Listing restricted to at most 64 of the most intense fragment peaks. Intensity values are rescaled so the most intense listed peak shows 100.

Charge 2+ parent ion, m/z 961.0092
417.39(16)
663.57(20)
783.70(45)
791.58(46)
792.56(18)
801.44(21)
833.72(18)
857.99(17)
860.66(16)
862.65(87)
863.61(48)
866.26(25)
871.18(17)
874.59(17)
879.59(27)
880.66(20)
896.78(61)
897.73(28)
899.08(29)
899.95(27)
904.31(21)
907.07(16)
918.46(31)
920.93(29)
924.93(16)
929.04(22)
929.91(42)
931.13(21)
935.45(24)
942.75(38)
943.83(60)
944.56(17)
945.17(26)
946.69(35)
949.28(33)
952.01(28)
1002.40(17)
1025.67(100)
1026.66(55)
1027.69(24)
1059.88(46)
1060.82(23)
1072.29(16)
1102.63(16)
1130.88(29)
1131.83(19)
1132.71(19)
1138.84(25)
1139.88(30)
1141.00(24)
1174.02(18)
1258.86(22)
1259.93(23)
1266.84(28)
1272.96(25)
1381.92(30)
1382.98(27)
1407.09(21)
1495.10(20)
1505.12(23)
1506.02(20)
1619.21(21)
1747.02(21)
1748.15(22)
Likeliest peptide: LAEILDQLYAQM(ox)VLER 0.99
PTMs: oxidation on M12
Formula: C85H141N21O27S
Theoretical neutral mass: 1920.0026 Da
Intensity explained: 50%
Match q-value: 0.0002
Order taken from the database: L1-I4, M12-V13, L14-E15
Peak annotations:
1025.67  y8
862.65  y7
896.78  b8
1026.66  y8 isotope
863.61  y7 isotope
1059.88  b9
791.58  y6
783.70  b7
1381.92  y11
1130.88  b10
897.73  b8 isotope
1266.84  y10
1382.98  y11 isotope
879.59  b8-NH3
1138.84  y9
1505.12  b13
1060.82  b9 isotope
1258.86  b11
1748.15  b15 isotope
1747.02  b15
1495.10  y12
1506.02  b13 isotope
663.57  y5
1131.83  b10 isotope
792.56  y6 isotope
417.39  y3

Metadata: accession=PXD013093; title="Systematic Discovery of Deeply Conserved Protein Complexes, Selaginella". The specimen is from Selaginella moellendorffii. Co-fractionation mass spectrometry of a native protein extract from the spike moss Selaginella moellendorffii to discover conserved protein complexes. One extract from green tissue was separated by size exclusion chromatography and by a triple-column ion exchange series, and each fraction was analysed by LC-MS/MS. Experimental condition: run type: fraction series; material: green tissue; extract: native protein extract, size exclusion chromatography; fraction: SEC fraction 06. The protease here was trypsin. The data come from Orbitrap Fusion Lumos. MS2 resolution: low (0.5 m/z tolerance).